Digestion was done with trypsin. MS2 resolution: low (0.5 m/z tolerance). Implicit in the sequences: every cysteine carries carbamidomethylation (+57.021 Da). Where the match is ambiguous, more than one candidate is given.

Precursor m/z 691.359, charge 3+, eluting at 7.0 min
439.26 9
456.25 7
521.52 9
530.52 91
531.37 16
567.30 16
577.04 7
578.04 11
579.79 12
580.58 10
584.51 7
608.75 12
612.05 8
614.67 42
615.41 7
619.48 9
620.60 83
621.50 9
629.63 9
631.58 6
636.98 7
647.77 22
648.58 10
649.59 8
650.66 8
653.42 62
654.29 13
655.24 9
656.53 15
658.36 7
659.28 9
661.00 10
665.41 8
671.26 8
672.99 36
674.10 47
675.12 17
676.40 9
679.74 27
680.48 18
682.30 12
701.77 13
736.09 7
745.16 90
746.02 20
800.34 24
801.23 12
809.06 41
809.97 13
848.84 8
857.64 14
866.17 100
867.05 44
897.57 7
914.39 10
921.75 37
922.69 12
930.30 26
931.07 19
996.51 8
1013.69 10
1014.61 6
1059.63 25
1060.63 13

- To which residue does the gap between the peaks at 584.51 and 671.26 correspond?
  Peak-to-peak difference 86.75; matches serine (S), residue mass 87.03.

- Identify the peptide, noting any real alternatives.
  GGVQNQSGSVVPTEIKTENK
How sure: firm, 99%

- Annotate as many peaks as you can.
  439.26 -> b5-NH3, 456.25 -> b5, 530.52 -> y9 2+, 567.30 -> b6-NH3, 579.79 -> y10 2+, 584.51 -> b6, 619.48 -> y5, 629.63 -> y11 2+, 653.42 -> y18 3+ or b7-H2O, 671.26 -> b7, 672.99 -> y12 2+, 701.77 -> y13 2+, 736.09 -> y14-H2O 2+, 745.16 -> y14 2+, 809.06 -> y15 2+, 866.17 -> y16 2+, 914.39 -> b10, 930.30 -> y17 2+, 1013.69 -> b11, 1014.61 -> b11 isotope, 1059.63 -> y9, 1060.63 -> y9 isotope